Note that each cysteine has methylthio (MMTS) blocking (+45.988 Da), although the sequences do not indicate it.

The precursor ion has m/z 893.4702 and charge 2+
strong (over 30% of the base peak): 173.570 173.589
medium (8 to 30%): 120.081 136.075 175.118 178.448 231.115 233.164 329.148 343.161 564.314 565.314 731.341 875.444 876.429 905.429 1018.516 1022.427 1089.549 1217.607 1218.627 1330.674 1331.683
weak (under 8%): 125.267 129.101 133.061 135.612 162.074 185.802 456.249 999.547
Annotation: 175.118 [y1]; 905.429 [y8]; 1018.516 [y9]; 1089.549 [y10]; 1217.607 [y11]; 1330.674 [y12]; 343.161 [b4]; 456.249 [b5]; 1331.683 [y12 isotope]
Sequence: LGGDLLQALNEITESGR
Probability: 90%
Modified residues: none; Formula: C75H128N22O28; Theoretical neutral mass: 1784.9268 Da; Error: -0.6 ppm; Explained intensity: 27%; Bond coverage: 7 of 16; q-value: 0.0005; From protein: Integrin beta-2 (Itgb2, P11835); Organism: Mus musculus; Precursor neutral mass: 1784.926 Da; Order not shown by the fragments: L1-D4, N10-G16

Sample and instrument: The material is from Mus musculus. Enzyme used for proteolysis: trypsin. Acquisition: HCD on Orbitrap Fusion ETD.